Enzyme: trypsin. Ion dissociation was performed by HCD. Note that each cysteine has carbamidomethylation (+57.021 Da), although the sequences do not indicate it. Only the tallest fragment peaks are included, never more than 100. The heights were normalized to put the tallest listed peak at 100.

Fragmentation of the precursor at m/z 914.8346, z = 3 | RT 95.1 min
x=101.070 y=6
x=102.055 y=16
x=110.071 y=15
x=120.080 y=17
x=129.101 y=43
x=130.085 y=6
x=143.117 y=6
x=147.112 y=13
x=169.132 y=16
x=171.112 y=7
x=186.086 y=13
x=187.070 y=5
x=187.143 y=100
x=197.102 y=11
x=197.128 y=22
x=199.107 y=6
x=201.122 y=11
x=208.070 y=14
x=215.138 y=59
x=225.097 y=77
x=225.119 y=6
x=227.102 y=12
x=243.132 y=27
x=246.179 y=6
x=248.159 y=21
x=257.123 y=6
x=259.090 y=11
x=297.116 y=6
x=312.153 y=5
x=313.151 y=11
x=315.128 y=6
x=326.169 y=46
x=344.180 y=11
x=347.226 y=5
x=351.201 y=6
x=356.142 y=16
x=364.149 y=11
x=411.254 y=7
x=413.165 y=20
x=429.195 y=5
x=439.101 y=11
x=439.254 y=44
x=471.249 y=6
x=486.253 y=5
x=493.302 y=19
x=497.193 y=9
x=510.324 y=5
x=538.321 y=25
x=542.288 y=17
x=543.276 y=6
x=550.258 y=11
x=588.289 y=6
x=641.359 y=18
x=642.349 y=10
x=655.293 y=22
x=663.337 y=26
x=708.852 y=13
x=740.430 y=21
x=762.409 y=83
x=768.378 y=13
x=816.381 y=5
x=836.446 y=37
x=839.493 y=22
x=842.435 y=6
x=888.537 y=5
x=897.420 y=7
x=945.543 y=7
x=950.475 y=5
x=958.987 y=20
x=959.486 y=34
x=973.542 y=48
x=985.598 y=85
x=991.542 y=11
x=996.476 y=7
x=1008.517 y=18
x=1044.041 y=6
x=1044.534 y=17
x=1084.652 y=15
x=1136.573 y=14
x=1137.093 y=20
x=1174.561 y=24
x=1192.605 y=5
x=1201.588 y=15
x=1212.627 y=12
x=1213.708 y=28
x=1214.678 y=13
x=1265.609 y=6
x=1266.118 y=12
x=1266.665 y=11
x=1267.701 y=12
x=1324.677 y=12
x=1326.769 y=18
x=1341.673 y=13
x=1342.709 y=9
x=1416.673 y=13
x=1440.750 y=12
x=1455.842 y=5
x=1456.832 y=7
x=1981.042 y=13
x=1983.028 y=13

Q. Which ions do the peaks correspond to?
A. 101.070 [imm. Q] | 102.055 [imm. E] | 110.071 [imm. H] | 129.101 [y1-H2O] | 130.085 [y1-NH3] | 147.112 [y1] | 197.102 [a2] | 225.097 [b2] | 246.179 [y2] | 313.151 [internal PSQ] | 326.169 [internal PVE] | 356.142 [internal PEE] | 413.165 [internal PEEG] | 429.195 [internal EEGI] | 439.254 [internal PVEI] | 493.302 [y9++] | 538.321 [internal PVEIV] | 542.288 [internal PSQTK] | 550.258 [b5] | 641.359 [internal PSQTKV] | 655.293 [internal PEEGIE] | 663.337 [b6] | 708.852 [b13++] | 762.409 [b7] | 888.537 [y8] | 985.598 [y9] | 1084.652 [y10] | 1174.561 [b11] | 1213.708 [y11] | 1326.769 [y12] | 1416.673 [b13] | 1455.842 [y13] | 1981.042 [y18]

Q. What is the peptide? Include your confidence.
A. {"SHPVEIVPEEGIEIEVPSQTKVVVK": 0.99}

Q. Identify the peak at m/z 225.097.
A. The peak at m/z 225.097 is b2: the first 2 residues (SH), charge 1+.